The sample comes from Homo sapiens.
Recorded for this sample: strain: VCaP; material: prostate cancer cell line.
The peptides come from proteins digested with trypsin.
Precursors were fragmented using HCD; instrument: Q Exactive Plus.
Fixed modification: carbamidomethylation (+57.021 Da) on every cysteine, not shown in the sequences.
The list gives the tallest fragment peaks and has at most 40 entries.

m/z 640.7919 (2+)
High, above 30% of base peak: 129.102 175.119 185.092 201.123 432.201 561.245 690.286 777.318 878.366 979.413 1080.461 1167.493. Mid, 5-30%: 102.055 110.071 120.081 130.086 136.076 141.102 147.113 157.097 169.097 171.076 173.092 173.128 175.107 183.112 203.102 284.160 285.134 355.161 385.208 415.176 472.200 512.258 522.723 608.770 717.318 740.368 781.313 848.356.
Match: ISTTTSEEPCR, 0.99
Chemical formula: C50H85N15O22S
Calculated monoisotopic mass: 1279.5714 Da
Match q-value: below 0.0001
Species: Homo sapiens
Observed mass: 1279.569 Da
Order not fixed by the main ion series: P9-C10
Fragment ions: 878.366 y7, 777.318 y6, 432.201 y3, 979.413 y8, 1167.493 y10, 561.245 y4, 1080.461 y9, 185.092 int TT-18, 690.286 y5, 175.119 y1, 201.123 b2, 173.128 a2, 415.176 y3-17, 284.160 b3-18, 183.112 b2-18, 175.107 int TT-28, 203.102 int TT, 102.055 immonium E, 385.208 b4-18